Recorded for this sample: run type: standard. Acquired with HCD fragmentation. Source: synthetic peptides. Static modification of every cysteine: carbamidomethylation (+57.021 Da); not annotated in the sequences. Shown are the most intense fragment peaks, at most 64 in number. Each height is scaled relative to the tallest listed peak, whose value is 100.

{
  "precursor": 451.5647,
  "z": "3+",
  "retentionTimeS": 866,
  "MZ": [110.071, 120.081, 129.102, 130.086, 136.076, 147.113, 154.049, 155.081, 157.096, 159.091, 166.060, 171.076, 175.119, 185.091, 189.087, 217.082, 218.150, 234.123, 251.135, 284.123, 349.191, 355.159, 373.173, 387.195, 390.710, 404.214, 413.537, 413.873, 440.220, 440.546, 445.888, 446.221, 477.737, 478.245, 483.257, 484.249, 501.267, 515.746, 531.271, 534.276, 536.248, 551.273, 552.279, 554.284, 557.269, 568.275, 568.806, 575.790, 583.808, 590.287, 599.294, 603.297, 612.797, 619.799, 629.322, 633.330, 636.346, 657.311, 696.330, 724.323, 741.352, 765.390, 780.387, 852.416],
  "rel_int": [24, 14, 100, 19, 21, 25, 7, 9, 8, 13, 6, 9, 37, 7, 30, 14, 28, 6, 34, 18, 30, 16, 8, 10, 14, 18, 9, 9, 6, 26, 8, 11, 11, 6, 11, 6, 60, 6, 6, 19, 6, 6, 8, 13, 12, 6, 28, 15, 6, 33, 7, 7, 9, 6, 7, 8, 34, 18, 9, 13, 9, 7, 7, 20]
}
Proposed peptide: SEYRSTKPGEAK (confidence 99%)
Modified residues: none | Formula: C57H93N17O21 | Error: -0.7 ppm | Cleavages seen: 8 of 11
Explained peaks:
- 129.102: y1-H2O
- 130.086: y1-NH3
- 136.076: immonium Y
- 147.113: y1
- 189.087: a2
- 217.082: b2
- 218.150: y2
- 251.135: y5++
- 284.123: internal PGE
- 355.159: internal PGEA
- 404.214: y4
- 445.888: p-NH3+++
- 446.221: p-NH3+++ isotope
- 483.257: y5-H2O
- 501.267: y5
- 536.248: b4
- 568.275: b10++
- 568.806: y10++
- 633.330: y11++
- 696.330: a6
- 724.323: b6
- 852.416: b7